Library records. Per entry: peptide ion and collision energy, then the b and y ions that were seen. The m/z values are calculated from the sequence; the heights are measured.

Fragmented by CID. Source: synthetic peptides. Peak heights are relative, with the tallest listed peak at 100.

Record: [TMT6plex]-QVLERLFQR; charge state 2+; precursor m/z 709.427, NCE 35
303.178, 1.4 = y2 | 358.229, 10.0 = b1 |
428.266, 8.6 = b5²⁺ | 450.246, 2.9 = y3 |
457.297, 100.0 = b2 | 530.817, 4.3 = y8²⁺ |
558.342, 7.1 = b7²⁺ | 563.330, 12.9 = y4 |
570.381, 10.0 = b3 | 622.372, 21.4 = b8²⁺ |
699.424, 21.4 = b4 | 719.431, 5.7 = y5 |
848.474, 5.7 = y6 | 855.525, 2.9 = b5 |
961.558, 2.9 = y7 | 968.609, 2.9 = b6 |
1060.626, 2.9 = y8 | 1115.677, 4.3 = b7 |
1243.736, 21.4 = b8

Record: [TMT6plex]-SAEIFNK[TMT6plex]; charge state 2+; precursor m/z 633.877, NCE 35
317.202, 17.0 = b1 | 375.739, 8.0 = y4²⁺ |
376.276, 100.0 = y1 | 388.239, 14.0 = b2 |
475.779, 41.0 = y6²⁺ | 490.319, 34.0 = y2 |
517.282, 94.0 = b3 | 637.387, 3.0 = y3 |
750.471, 54.0 = y4 | 777.434, 20.0 = b5 |
879.514, 20.0 = y5 | 891.477, 24.0 = b6 |
950.551, 27.0 = y6

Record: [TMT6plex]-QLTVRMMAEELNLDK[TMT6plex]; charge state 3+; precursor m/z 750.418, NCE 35
358.229, 8.0 = b1 | 359.718, 3.0 = y4²⁺ |
376.276, 54.0 = y1 | 414.269, 6.0 = b5²⁺ |
471.313, 9.0 = b2 | 479.789, 2.0 = b6²⁺ |
491.303, 20.0 = y2 | 545.309, 4.0 = b7²⁺ |
572.361, 11.0 = b3 | 580.828, 8.0 = b8²⁺ |
604.387, 15.0 = y3 | 645.349, 34.0 = b9²⁺ |
646.342, 10.0 = y9²⁺ | 671.429, 5.0 = b4 |
709.870, 53.0 = b10²⁺ | 718.430, 28.0 = y4 |
766.412, 23.0 = b11²⁺ | 789.913, 2.0 = y11²⁺ |
823.434, 52.0 = b12²⁺ | 827.530, 2.0 = b5 |
831.514, 17.0 = y5 | 839.447, 3.0 = y12²⁺ |
879.976, 20.0 = b13²⁺ | 889.971, 6.0 = y13²⁺ |
937.489, 100.0 = b14²⁺ | 946.513, 31.0 = y14²⁺ |
958.571, 1.0 = b6 | 960.556, 13.0 = y6 |
1089.611, 6.0 = b7 | 1160.648, 5.0 = b8 |
1289.691, 3.0 = b9 | 1291.677, 3.0 = y9 |
1418.733, 3.0 = b10 | 1422.717, 2.0 = y10 |
1531.817, 2.0 = b11 | 1645.860, 1.0 = b12

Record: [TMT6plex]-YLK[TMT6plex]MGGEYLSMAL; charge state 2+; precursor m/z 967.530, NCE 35
393.234, 2.0 = b1 | 506.318, 2.0 = b2 |
554.833, 2.0 = b6²⁺ | 619.354, 16.0 = b7²⁺ |
697.359, 2.0 = y6 | 700.886, 39.0 = b8²⁺ |
714.875, 2.0 = y11²⁺ | 757.428, 43.0 = b9²⁺ |
800.944, 79.0 = b10²⁺ | 826.401, 1.0 = y7 |
863.576, 10.0 = b3 | 866.464, 47.0 = b11²⁺ |
901.983, 100.0 = b12²⁺ | 940.444, 9.0 = y9 |
994.616, 2.0 = b4 | 1051.637, 2.0 = b5 |
1071.485, 2.0 = y10 | 1108.659, 2.0 = b6 |
1237.702, 4.0 = b7 | 1400.765, 3.0 = b8 |
1428.743, 3.0 = y11 | 1513.849, 3.0 = b9 |
1541.827, 1.0 = y12 | 1600.881, 1.0 = b10

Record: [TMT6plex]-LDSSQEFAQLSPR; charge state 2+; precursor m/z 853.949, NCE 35
272.172, 6.0 = y2 | 343.254, 21.0 = b1 |
359.204, 7.0 = y3 | 458.281, 85.0 = b2 |
472.288, 8.0 = y4 | 545.313, 14.0 = b3 |
600.346, 11.0 = y5 | 632.345, 16.0 = b4 |
671.383, 16.0 = y6 | 682.826, 1.0 = y12²⁺ |
760.404, 21.0 = b5 | 818.452, 46.0 = y7 |
889.446, 47.0 = b6 | 947.495, 14.0 = y8 |
1036.515, 22.0 = b7 | 1075.553, 14.0 = y9 |
1107.552, 21.0 = b8 | 1162.585, 19.0 = y10 |
1235.611, 28.0 = b9 | 1249.617, 100.0 = y11 |
1348.695, 21.0 = b10 | 1364.644, 35.0 = y12 |
1435.727, 13.0 = b11 | 1532.779, 5.0 = b12

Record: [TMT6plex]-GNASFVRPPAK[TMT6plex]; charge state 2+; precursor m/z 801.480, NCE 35
287.192, 5.0 = b1 | 376.276, 12.0 = y1 |
401.235, 16.0 = b2 | 447.313, 5.0 = y2 |
472.272, 11.0 = b3 | 481.274, 4.0 = b7²⁺ |
522.332, 3.0 = y7²⁺ | 529.801, 1.0 = b8²⁺ |
544.366, 11.0 = y3 | 559.304, 17.0 = b4 |
565.848, 2.0 = y8²⁺ | 601.366, 4.0 = y9²⁺ |
613.846, 10.0 = b10²⁺ | 641.418, 100.0 = y4 |
658.388, 3.0 = y10²⁺ | 706.372, 28.0 = b5 |
805.441, 12.0 = b6 | 896.588, 14.0 = y6 |
961.542, 42.0 = b7 | 1043.656, 12.0 = y7 |
1058.594, 1.0 = b8 | 1130.688, 21.0 = y8 |
1201.725, 12.0 = y9 | 1226.684, 6.0 = b10 |
1315.768, 9.0 = y10

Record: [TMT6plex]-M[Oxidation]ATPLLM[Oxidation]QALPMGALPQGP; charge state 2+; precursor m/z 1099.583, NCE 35
398.203, 28.0 = y4 | 511.287, 5.0 = y5 |
549.290, 4.0 = b3 | 639.346, 2.0 = y7 |
759.427, 1.0 = b5 | 867.439, 92.0 = y9 |
872.511, 3.0 = b6 | 980.523, 7.0 = y10 |
1019.547, 5.0 = b7 | 1051.560, 6.0 = y11 |
1147.605, 2.0 = b8 | 1179.619, 2.0 = y12 |
1218.642, 10.0 = b9 | 1326.654, 2.0 = y13 |
1331.726, 100.0 = b10 | 1439.739, 3.0 = y14 |
1559.820, 3.0 = b12 | 1649.875, 4.0 = y16 |
1687.878, 6.0 = b14 | 1800.962, 46.0 = b15

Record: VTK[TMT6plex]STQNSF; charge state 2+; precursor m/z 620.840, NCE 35
201.123, 2.4 = b2 | 253.118, 6.0 = y2 |
367.161, 13.3 = y3 | 373.734, 3.6 = b5²⁺ |
437.763, 9.6 = b6²⁺ | 495.220, 53.0 = y4 |
520.782, 60.3 = y7²⁺ | 538.301, 100.0 = b8²⁺ |
558.381, 39.8 = b3 | 571.306, 14.5 = y8²⁺ |
596.267, 15.7 = y5 | 645.413, 10.8 = b4 |
683.299, 14.5 = y6 | 746.461, 26.5 = b5 |
874.520, 50.6 = b6 | 988.562, 4.8 = b7 |
1040.557, 6.0 = y7 | 1075.594, 2.4 = b8

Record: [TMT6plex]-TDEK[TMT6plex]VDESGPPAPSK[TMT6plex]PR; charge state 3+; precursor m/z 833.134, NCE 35
272.172, 1.0 = y2 | 315.218, 1.0 = y3²⁺ |
331.218, 2.0 = b1 | 358.734, 2.0 = y4²⁺ |
407.261, 4.0 = y5²⁺ | 442.779, 1.0 = y6²⁺ |
446.245, 18.0 = b2 | 466.776, 6.0 = b4²⁺ |
491.306, 3.0 = y7²⁺ | 516.310, 4.0 = b5²⁺ |
539.832, 27.0 = y8²⁺ | 568.343, 8.0 = y9²⁺ |
573.824, 100.0 = b6²⁺ | 575.287, 8.0 = b3 |
611.859, 27.0 = y10²⁺ | 629.430, 2.0 = y3 |
638.345, 20.0 = b7²⁺ | 676.380, 48.0 = y11²⁺ |
681.861, 12.0 = b8²⁺ | 710.372, 22.0 = b9²⁺ |
733.894, 7.0 = y12²⁺ | 758.898, 26.0 = b10²⁺ |
783.428, 4.0 = y13²⁺ | 807.425, 8.0 = b11²⁺ |
813.514, 36.0 = y5 | 842.943, 8.0 = b12²⁺ |
884.552, 5.0 = y6 | 891.470, 1.0 = b13²⁺ |
932.545, 2.0 = b4 | 962.057, 12.0 = y14²⁺ |
981.604, 18.0 = y7 | 1026.578, 33.0 = y15²⁺ |
1031.614, 3.0 = b5 | 1078.657, 23.0 = y8 |
1084.092, 9.0 = y16²⁺ | 1113.615, 6.0 = b15²⁺ |
1135.678, 13.0 = y9 | 1146.641, 35.0 = b6 |
1162.141, 15.0 = b16²⁺ | 1222.711, 13.0 = y10 |
1275.683, 13.0 = b7 | 1351.753, 32.0 = y11 |
1362.715, 3.0 = b8 | 1419.737, 9.0 = b9 |
1466.780, 3.0 = y12 | 1565.849, 1.0 = y13 |
1684.879, 3.0 = b12

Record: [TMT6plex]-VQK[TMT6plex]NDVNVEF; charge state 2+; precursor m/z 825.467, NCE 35
329.239, 6.0 = b1 | 457.297, 3.0 = b2 |
522.316, 75.0 = b5²⁺ | 571.850, 11.0 = b6²⁺ |
597.322, 2.0 = y8²⁺ | 607.309, 2.0 = y5 |
628.872, 56.0 = b7²⁺ | 661.351, 4.0 = y9²⁺ |
678.406, 71.0 = b8²⁺ | 722.336, 1.0 = y6 |
742.927, 100.0 = b9²⁺ | 814.555, 3.0 = b3 |
928.598, 3.0 = b4 | 1043.625, 7.0 = b5 |
1142.693, 5.0 = b6 | 1193.636, 2.0 = y8 |
1256.736, 3.0 = b7 | 1321.695, 4.0 = y9 |
1355.805, 2.0 = b8